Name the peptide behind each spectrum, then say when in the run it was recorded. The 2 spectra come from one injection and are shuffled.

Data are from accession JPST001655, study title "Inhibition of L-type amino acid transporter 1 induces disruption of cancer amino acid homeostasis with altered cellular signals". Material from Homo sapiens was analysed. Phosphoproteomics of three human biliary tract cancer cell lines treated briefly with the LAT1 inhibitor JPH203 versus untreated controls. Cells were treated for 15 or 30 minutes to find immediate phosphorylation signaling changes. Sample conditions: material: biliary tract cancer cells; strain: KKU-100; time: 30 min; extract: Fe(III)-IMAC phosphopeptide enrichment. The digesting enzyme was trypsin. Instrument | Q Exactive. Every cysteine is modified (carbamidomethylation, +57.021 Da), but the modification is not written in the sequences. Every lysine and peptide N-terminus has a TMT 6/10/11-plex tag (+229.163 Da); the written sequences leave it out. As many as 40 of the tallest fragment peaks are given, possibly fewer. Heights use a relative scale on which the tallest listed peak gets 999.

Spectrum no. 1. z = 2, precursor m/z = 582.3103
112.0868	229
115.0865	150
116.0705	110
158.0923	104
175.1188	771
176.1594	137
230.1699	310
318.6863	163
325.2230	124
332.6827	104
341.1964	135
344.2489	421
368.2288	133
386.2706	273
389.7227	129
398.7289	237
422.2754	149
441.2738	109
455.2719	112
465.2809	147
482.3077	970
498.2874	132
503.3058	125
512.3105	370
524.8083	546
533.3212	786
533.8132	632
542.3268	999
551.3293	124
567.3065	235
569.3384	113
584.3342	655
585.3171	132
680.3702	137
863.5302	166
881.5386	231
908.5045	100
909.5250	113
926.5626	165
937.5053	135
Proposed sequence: RES[+79.9663]PPIR
Confidence: 0.99
Close rivals: none
Interpreted peaks: immonium R-NH3 112.09, y1-NH3 158.09, y1 175.12, cleaved tag 230.17, b4-H3PO4^2 341.20, y3-NH3 368.23, b1 386.27, b5-H3PO4^2 389.72, y4-NH3 465.28, y4 482.31, b2-NH3 498.29, precursor-H3PO4^2 533.32, y5-H3PO4 551.33, b3-H3PO4 584.33, y6-H3PO4 680.37
RT: 34.5 min

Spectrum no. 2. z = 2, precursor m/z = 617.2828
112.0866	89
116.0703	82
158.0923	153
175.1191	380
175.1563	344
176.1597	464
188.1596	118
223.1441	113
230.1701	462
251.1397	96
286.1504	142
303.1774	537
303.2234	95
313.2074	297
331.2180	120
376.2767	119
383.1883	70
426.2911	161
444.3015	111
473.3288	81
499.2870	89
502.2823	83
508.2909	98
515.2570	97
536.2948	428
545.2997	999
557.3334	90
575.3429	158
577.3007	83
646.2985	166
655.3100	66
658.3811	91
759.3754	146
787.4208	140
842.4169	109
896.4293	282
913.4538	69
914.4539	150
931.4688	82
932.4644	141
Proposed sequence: T[+79.9663]LMM[+15.9949]EQR
Confidence: 0.98
Close rivals: none
Interpreted peaks: immonium R-NH3 112.09, y1-NH3 158.09, y1 175.12, cleaved tag 230.17, y2-NH3 286.15, y2 303.18, a1 383.19, b2-H3PO4 426.29, y4-CH4SO 515.26, b3-H3PO4 557.33, y5-CH4SO 646.30, b3 655.31
RT: 44.8 min